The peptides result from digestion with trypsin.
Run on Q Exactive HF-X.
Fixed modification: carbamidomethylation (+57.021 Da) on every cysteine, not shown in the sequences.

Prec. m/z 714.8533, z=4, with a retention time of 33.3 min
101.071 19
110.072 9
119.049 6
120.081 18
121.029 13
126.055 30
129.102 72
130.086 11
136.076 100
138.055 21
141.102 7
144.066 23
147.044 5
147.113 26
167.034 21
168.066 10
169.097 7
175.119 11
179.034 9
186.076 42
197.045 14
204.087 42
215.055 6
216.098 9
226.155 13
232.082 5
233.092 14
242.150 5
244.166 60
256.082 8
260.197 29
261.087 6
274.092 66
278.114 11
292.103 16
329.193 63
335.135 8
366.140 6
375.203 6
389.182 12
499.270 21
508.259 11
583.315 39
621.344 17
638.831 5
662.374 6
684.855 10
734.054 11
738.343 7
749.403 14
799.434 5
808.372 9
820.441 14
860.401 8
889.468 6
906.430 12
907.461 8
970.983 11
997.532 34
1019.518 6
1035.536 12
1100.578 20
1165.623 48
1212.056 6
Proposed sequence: KTFMLQASQPAPTHSSLDIK, carrying O-linked sugar of composition HexNAc1Hex1NeuAc1 (+656.228 Da) at an undetermined site
Posterior probability: 90%
Close rivals: -
Annotated peaks:
imm Q 101.07
imm H 110.07
imm F 120.08
y1-H2O 129.10
y1-NH3 130.09
HexNAc fragment oxonium 138.06
internal PA-CO 141.10
HexNAc fragment oxonium 144.07
y1 147.11
HexNAc-2H2O oxonium 168.07
internal PA 169.10
HexNAc-H2O oxonium 186.08
HexNAc oxonium 204.09
internal SQ 216.10
internal LQ 242.15
y2 260.20
NeuAc-H2O oxonium 274.09
NeuAc oxonium 292.10
HexHexNAc oxonium 366.14
b6^2+ 375.20
y9^2+ 499.27
b4 508.26
y11^2+ 583.32
b5 621.34
y12-NH3^2+ 638.83
y6 662.37
Y0^3+ 734.05
b6 749.40
y7 799.43
b7 820.44
b8-H2O 889.47
b18^2+ 970.98
y9 997.53
b9 1035.54
Y0^2+ 1100.58
y11 1165.62